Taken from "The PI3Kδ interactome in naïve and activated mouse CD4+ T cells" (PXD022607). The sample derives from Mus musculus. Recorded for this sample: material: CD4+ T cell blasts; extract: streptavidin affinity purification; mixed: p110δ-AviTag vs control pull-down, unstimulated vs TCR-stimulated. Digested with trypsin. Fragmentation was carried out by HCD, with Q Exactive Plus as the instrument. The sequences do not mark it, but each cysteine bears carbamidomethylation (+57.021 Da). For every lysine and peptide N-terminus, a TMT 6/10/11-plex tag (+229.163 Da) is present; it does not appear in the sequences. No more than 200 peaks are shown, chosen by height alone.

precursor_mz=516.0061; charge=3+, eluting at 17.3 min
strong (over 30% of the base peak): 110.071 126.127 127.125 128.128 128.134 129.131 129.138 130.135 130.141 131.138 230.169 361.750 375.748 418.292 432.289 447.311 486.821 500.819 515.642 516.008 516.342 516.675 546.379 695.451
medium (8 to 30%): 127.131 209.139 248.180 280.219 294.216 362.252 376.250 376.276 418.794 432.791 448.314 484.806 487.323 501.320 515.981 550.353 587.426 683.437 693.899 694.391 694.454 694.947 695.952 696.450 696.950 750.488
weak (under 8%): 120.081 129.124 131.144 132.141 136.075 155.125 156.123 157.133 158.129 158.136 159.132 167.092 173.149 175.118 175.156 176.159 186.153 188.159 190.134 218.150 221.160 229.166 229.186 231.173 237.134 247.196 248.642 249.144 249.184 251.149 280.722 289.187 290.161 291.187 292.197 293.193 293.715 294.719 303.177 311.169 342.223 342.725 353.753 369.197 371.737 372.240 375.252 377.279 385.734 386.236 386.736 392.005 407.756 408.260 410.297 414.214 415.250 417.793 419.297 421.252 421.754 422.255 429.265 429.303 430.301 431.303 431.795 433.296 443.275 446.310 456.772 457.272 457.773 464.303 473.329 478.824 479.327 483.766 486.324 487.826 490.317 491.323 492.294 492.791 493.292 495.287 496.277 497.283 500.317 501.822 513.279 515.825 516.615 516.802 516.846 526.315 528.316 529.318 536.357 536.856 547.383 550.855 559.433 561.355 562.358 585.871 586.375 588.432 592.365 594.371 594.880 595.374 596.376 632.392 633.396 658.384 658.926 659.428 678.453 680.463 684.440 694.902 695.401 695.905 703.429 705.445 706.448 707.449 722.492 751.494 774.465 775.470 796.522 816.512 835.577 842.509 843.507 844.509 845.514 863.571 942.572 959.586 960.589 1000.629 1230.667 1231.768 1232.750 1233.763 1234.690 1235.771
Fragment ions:
376.276  y1 +K
447.311  y2 +A
546.379  y3 +V
683.437  y4 +H
342.223  y4++
796.522  y5 +I
959.586  y6 +Y
587.426  b1 +K
294.216  b1++
750.488  b2 +Y
375.748  b2++
863.571  b3 +I
432.289  b3++
1000.629  b4 +H
500.819  b4++
550.353  b5++ +V
585.871  b6++ +A
429.303  y2-H2O
559.433  a1
722.492  a2
835.577  a3
516.008  prec+++
209.139  int HV-CO
237.134  int HV
251.149  int IH
414.214  int YIH
421.252  int IHVA
513.279  int YIHV
110.071  immonium H
136.075  immonium Y
230.169  intact tag
126.127  tag reporter
127.125  tag reporter
127.131  tag reporter
128.128  tag reporter
128.134  tag reporter
129.131  tag reporter
129.138  tag reporter
130.135  tag reporter
130.141  tag reporter
131.138  tag reporter
131.144  tag reporter
132.141  tag reporter 13C
231.173  intact tag 13C
294.719  b1++ 13C
342.725  y4++ 13C
376.250  b2++ 13C
377.279  y1 13C
432.791  b3++ 13C
433.296  b3++ 13C2
448.314  y2 13C
501.320  b4++ 13C
501.822  b4++ 13C2
516.342  prec+++ 13C
516.675  prec+++ 13C2
547.383  y3 13C
550.855  b5++ 13C
586.375  b6++ 13C
588.432  b1 13C
684.440  y4 13C
751.494  b2 13C
960.589  y6 13C
Top hit: KYIHVAK (confident)
Mods: only the fixed ones
Molecular formula: C65[13C]12H127N14[15N]3O15
Theoretical neutral mass: 1545.0011 Da
Mass error: -3.0 ppm
Share of listed intensity explained: 69%
Backbone bonds with an ion: 6 of 6
Protein: DNA replication licensing factor MCM3 (Mcm3, P25206)
Position in protein: 570-576
Protein's organism: Mus musculus
Observed mass: 1544.996 Da